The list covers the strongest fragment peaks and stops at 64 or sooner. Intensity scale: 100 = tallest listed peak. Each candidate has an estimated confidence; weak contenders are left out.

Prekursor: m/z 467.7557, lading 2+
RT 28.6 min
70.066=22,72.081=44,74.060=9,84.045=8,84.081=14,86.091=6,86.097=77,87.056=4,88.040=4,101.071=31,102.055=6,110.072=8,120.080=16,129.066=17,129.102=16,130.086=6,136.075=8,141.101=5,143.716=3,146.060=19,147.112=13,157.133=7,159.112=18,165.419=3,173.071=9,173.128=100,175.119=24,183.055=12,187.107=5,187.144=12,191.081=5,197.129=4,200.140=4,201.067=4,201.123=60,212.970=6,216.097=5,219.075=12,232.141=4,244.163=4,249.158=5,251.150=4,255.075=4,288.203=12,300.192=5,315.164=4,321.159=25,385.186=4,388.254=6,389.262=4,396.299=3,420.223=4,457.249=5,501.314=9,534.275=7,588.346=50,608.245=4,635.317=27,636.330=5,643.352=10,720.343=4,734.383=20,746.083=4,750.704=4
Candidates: {"SLVTNVC[Propionamide]K": "99%"}
PTMs: propionamide on C7 | Elemental formula: C39H71N11O13S | Calculated monoisotopic mass: 933.4954 Da | Mass error: +1.6 ppm | Share of listed intensity explained: 51% | Backbone bonds with an ion: 6 of 7 | From protein: Flavin-containing monooxygenase (FMO4, G5E5J8) | Protein positions: 57-64 | Protein's organism: Bos taurus
Peak labels:
70.066=22 "?",72.081=44 "imm. V",74.060=9 "imm. T",84.045=8 "?",84.081=14 "imm. K-NH3",86.091=6 "?",86.097=77 "imm. L/I",87.056=4 "imm. N",88.040=4 "?",101.071=31 "?",102.055=6 "?",110.072=8 "?",120.080=16 "?",129.066=17 "?",129.102=16 "y1-H2O",130.086=6 "y1-NH3",136.075=8 "?",141.101=5 "?",143.716=3 "?",146.060=19 "?",147.112=13 "y1",157.133=7 "?",159.112=18 "?",165.419=3 "?",173.071=9 "?",173.128=100 "a2",175.119=24 "?",183.055=12 "?",187.107=5 "?",187.144=12 "?",191.081=5 "?",197.129=4 "?",200.140=4 "?",201.067=4 "?",201.123=60 "b2",212.970=6 "?",216.097=5 "int TN",219.075=12 "?",232.141=4 "?",244.163=4 "?",249.158=5 "?",251.150=4 "?",255.075=4 "?",288.203=12 "?",300.192=5 "b3",315.164=4 "int VTN",321.159=25 "y2",385.186=4 "?",388.254=6 "?",389.262=4 "?",396.299=3 "?",420.223=4 "y3",457.249=5 "?",501.314=9 "?",534.275=7 "y4",588.346=50 "?",608.245=4 "?",635.317=27 "y5",636.330=5 "?",643.352=10 "?",720.343=4 "?",734.383=20 "y6",746.083=4 "?",750.704=4 "?"

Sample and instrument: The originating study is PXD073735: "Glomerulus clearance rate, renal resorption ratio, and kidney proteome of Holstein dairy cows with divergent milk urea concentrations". Source species: Bos taurus. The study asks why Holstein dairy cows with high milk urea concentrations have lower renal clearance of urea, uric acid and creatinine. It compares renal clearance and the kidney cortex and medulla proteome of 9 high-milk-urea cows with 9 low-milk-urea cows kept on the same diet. The sample: strain: German Holstein; material: kidney cortex and medulla; medium: total mixed ration, 15% crude protein. Proteins were cut into peptides with trypsin. The data come from Q Exactive HF.